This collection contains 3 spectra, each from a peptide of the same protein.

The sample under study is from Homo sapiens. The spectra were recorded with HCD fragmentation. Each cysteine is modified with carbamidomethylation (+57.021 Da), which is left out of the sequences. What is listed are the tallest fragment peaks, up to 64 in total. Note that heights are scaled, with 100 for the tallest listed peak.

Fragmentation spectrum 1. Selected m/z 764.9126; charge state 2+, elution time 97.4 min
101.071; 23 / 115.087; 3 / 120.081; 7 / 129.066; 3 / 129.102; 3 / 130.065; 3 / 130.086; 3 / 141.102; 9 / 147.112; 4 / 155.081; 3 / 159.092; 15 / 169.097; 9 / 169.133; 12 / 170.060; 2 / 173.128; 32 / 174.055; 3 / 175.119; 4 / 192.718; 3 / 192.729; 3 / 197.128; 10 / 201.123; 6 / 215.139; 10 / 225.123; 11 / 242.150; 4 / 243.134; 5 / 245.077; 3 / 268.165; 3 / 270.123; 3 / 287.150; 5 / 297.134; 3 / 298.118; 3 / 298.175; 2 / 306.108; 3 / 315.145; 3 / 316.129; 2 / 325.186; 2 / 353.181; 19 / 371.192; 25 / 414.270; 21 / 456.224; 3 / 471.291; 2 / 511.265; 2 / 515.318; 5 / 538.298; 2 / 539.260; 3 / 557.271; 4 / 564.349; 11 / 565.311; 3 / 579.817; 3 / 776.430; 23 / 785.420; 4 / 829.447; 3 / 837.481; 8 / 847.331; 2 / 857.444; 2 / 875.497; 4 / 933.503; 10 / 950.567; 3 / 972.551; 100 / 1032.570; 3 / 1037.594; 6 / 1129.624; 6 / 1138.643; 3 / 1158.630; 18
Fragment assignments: y1 +R 175.119; y4 +IYL 564.349; y6 +PD 776.430; y7 +V 875.497; y8 +P 972.551; y9 +W 1158.630; y9^2 579.817; b2 +EL 243.134; b3 +Q 371.192; b4 +W 557.271; b2-H2O 225.123; b3-H2O 353.181; b4-H2O 539.260; a2 215.139; internal PV-CO 169.133; internal PV 197.128; internal LQ 242.150; internal QW-CO 287.150; internal QW 315.145; internal QWPV 511.265; immonium Q 101.071; immonium W 159.092
ID: ELQWPVPDIYLR
Reliability: 99%

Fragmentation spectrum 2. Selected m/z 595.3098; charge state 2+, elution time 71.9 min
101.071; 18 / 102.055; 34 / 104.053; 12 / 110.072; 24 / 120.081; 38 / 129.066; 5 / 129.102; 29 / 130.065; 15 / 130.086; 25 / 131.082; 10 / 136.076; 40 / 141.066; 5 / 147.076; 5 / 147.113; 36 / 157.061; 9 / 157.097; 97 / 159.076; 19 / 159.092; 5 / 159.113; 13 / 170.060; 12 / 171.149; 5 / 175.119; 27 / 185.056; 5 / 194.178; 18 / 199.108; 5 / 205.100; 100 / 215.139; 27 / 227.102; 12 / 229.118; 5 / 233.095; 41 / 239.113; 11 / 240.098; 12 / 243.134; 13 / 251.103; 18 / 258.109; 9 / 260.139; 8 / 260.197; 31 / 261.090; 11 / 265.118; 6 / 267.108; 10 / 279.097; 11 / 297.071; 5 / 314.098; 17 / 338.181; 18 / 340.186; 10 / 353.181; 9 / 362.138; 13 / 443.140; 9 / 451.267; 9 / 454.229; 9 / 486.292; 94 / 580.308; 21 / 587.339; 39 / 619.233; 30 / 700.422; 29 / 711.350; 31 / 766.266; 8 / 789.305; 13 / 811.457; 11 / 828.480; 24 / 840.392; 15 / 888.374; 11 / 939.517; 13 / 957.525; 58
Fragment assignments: y1 +K 147.113; y2 +L 260.197; y4 +PE 486.292; y5 +T 587.339; y6 +L 700.422; y7 +Q 828.480; y8 +E 957.525; b2 +TM 233.095; b3 +E 362.138; y1-H2O 129.102; y1-NH3 130.086; y7-NH3 811.457; y8-H2O 939.517; a2 205.100; internal PEL 340.186; immonium Q 101.071; immonium E 102.055; immonium M 104.053
ID: TMEQLTPELK
Reliability: 99%

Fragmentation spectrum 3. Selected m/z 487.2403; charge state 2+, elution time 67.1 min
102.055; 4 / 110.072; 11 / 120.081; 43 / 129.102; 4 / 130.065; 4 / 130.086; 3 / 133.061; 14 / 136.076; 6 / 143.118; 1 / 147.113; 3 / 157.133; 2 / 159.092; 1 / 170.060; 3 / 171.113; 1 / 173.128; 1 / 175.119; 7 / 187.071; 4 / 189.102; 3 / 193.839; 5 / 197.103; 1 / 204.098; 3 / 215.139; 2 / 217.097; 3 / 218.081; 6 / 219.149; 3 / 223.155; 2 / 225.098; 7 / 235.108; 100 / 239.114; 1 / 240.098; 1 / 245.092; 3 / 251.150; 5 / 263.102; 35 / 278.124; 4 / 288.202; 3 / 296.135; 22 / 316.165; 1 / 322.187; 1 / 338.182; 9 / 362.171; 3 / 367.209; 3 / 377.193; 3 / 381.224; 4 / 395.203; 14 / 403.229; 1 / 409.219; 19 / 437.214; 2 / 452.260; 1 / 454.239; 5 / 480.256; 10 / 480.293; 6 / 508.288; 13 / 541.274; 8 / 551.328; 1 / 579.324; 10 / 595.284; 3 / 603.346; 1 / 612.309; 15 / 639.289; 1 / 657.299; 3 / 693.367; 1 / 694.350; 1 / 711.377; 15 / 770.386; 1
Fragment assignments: y1 +N 133.061; y2 +A 204.098; y4 +HI 454.239; y5 +S 541.274; y6 +A 612.309; y7 +V 711.377; b2 +N[Deamidated]F 263.102; b3 +V 362.171; b6 +ASH 657.299; b7 +I 770.386; y2-NH3 187.071; y4-NH3 437.214; y6-NH3 595.284; y7-H2O 693.367; y7-NH3 694.350; b2-H2O 245.092; b6-H2O 639.289; a2 235.108; internal VA-CO 143.118; internal VA 171.113; internal SH-CO 197.103; internal HI-CO 223.155; internal SH 225.098; internal HI 251.150; internal ASH-H2O 278.124; internal ASH 296.135; internal HIA 322.187; internal SHI 338.182; internal VASH 395.203; internal ASHI 409.219; immonium H 110.072; immonium F 120.081
ID: N[Deamidated]FVASHIAN
Reliability: 99%

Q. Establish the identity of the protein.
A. Apolipoprotein B-100 (APOB, P04114).